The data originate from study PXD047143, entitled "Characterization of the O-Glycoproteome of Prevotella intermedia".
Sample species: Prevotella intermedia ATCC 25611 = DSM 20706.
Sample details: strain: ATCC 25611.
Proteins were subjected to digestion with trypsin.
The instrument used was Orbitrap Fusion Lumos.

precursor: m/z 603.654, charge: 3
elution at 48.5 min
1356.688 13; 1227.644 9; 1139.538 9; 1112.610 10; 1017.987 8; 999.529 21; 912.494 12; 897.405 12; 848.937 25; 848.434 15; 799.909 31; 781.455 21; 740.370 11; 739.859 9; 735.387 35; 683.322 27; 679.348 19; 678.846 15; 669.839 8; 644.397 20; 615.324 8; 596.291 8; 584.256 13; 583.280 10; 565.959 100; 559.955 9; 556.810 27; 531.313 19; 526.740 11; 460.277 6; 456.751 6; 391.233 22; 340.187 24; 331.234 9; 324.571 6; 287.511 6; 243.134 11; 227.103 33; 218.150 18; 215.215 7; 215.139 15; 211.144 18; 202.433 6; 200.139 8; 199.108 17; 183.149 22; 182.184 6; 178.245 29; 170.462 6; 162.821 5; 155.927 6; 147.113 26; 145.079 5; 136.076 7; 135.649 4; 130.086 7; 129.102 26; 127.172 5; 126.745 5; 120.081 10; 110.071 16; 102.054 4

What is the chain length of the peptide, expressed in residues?
Residues: 16.

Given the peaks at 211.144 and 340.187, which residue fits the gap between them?
gap=129.043; residue=glutamate (E); residue mass=129.043

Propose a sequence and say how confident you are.
1) LPEIEDLSMHLAEIAK - 99%

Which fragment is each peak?
102.054  E immonium
110.071  H immonium
129.102  y1-H2O
130.086  y1-NH3
147.113  y1
183.149  a2
199.108  int PE-CO
200.139  y2-H2O
211.144  b2
215.139  int EI-CO
218.150  y2
227.103  int PE
243.134  int EI
331.234  y3
340.187  b3
391.233  y7^2
456.751  y8^2
460.277  y4
531.313  y5
556.810  y10^2
565.959  y15^3
583.280  b10^2
584.256  int PEIED
644.397  y6
669.839  y12-H2O^2
678.846  y12^2
679.348  y12^2 M+1
735.387  y13^2
739.859  b13^2
781.455  y7
799.909  y14^2
848.434  y15^2
848.937  y15^2 M+1
912.494  y8
999.529  y9
1112.610  y10
1227.644  y11
1356.688  y12